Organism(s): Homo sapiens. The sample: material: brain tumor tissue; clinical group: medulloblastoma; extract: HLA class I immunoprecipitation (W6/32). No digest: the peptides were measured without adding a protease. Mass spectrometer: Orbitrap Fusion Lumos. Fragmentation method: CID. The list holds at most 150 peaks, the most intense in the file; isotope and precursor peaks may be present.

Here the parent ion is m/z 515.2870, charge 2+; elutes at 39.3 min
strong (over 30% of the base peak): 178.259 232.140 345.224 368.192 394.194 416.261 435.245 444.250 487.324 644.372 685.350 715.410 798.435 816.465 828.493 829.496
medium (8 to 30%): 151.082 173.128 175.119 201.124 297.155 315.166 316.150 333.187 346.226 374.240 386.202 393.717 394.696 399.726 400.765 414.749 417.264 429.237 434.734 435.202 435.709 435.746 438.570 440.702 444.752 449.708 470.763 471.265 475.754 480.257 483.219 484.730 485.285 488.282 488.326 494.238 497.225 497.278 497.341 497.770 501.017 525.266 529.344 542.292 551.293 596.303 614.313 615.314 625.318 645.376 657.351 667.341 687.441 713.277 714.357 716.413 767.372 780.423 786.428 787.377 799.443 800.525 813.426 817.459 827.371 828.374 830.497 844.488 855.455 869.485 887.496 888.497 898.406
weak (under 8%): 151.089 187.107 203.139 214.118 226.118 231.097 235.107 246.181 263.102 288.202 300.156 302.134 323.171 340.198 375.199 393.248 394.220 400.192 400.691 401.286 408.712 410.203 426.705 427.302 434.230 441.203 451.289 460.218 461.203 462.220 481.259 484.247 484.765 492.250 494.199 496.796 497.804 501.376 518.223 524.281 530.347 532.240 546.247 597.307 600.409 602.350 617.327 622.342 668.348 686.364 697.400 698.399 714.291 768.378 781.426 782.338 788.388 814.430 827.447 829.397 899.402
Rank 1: AAATADLALGR, confident, 99%
Chemical formula: C43H76N14O15 | Monoisotopic mass: 1028.5615 Da | Share of listed intensity explained: 48% | Measured neutral mass: 1028.559 Da | Order taken from the database: none
Matched peaks: y1 (175.119); y2 (232.140); y3 (345.224); y4 (416.261); y5 (529.344); y6 (644.372); y7 (715.410); y9 (887.496); y9++ (444.250); b3 (214.118); b4 (315.166); b5 (386.202); b7 (614.313); b8 (685.350); b9 (798.435); b10 (855.455); y7-H2O (697.400); y8-H2O++ (399.726); y9-H2O (869.485); y9-H2O++ (435.245); y10-H2O++ (470.763); b4-H2O (297.155); b5-H2O (368.192); b6-H2O (483.219); b7-H2O (596.303); b8-H2O (667.341); b9-H2O (780.423); a8 (657.351); int. ADL (300.156); y3 iso1 (346.226); y4 iso1 (417.264); y9-H2O++ iso1 (435.746); y9++ iso1 (444.752); y10-H2O++ iso1 (471.265); y5 iso1 (530.347); b7-H2O iso1 (597.307); b7 iso1 (615.314); y6 iso1 (645.376); b8-H2O iso1 (668.348); y7-H2O iso1 (698.399); y7 iso1 (716.413); b9-H2O iso1 (781.426); b9 iso1 (799.443); y9 iso1 (888.497)